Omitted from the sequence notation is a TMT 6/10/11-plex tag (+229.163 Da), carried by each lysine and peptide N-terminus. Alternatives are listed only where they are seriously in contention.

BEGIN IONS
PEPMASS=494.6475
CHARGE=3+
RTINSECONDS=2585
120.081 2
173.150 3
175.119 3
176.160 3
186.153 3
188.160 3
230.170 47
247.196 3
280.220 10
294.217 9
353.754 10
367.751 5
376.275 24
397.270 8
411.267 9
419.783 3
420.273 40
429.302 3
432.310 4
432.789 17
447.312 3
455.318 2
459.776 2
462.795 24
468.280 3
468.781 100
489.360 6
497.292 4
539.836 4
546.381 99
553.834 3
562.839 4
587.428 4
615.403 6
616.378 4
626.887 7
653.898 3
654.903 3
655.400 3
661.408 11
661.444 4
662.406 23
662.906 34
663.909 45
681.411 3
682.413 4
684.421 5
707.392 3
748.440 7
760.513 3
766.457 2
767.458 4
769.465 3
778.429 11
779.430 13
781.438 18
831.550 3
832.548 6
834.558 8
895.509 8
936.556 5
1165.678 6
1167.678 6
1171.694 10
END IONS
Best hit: KFSDGLK
How sure: firm
Modifications: only the fixed ones; Calculated mass: 1480.9222 Da; Matched intensity: 47%; Backbone bonds with an ion: 6 of 6; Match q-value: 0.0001; Neutral mass: 1480.921 Da; Residues the ladder does not order: none
Matched peaks: {"376.275": "y1", "489.360": "y2", "546.381": "y3", "661.408": "y4", "748.440": "y5", "895.509": "y6", "587.428": "b1", "294.217": "b1++", "367.751": "b2++", "411.267": "b3++", "936.556": "b4", "468.781": "b4++", "497.292": "b5++", "553.834": "b6++", "459.776": "b4-H2O++", "120.081": "imm F", "230.170": "cleaved tag"}

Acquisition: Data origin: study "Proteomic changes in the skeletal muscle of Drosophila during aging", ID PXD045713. Organism of origin: Drosophila melanogaster. Sample details: run type: fraction series; strain: w1118; material: thorax (skeletal muscle), male; mixed conditions: age 1 week and 8 weeks; fraction: 6. The protease here was trypsin. Spectra from Orbitrap Fusion, fragmentation method HCD.